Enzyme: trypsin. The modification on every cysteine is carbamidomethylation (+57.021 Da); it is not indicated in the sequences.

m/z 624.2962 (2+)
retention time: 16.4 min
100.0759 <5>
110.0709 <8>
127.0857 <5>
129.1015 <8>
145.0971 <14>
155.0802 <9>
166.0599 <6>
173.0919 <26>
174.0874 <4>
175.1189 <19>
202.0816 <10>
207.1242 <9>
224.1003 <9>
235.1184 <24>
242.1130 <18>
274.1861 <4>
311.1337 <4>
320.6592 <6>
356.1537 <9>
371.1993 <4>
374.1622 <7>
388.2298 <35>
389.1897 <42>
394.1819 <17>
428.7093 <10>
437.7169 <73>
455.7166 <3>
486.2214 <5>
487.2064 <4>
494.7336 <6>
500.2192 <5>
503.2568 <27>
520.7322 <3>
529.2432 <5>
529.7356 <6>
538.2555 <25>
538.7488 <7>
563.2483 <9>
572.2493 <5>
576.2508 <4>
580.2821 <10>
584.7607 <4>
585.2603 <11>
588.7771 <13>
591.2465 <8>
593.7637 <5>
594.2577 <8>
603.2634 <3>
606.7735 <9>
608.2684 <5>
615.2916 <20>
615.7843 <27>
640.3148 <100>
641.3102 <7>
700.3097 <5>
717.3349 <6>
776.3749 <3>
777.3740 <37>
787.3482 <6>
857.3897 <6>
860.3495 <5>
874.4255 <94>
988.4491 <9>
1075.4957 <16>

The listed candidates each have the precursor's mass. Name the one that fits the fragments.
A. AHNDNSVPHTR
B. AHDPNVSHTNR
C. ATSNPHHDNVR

Choice C (ATSNPHHDNVR). Tally of matched b and y ions: 2 for A, 2 for B and 16 for C.

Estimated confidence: near certain
Assigned peaks:
immonium H: 110.0709
a2: 145.0971
b2-H2O: 155.0802
b2: 173.0919
int SN-CO: 174.0874
y1: 175.1189
int SN: 202.0816
int PH-CO: 207.1242
int PH: 235.1184
b3-H2O: 242.1130
y2: 274.1861
y5++: 320.6592
b4-H2O: 356.1537
y3-NH3: 371.1993
b4: 374.1622
y3: 388.2298
y6++: 389.1897
y7-H2O++: 428.7093
y7++: 437.7169
int NPHH: 486.2214
int PHHD: 487.2064
y8++: 494.7336
y4: 503.2568
y9-H2O++: 529.2432
y9-NH3++: 529.7356
y9++: 538.2555
y10++: 588.7771
b6-NH3: 591.2465
parent-H2O++: 615.2916
parent-NH3++: 615.7843
y5: 640.3148
int PHHDNV: 700.3097
y6: 777.3740
y7-NH3: 857.3897
y7: 874.4255
y9: 1075.4957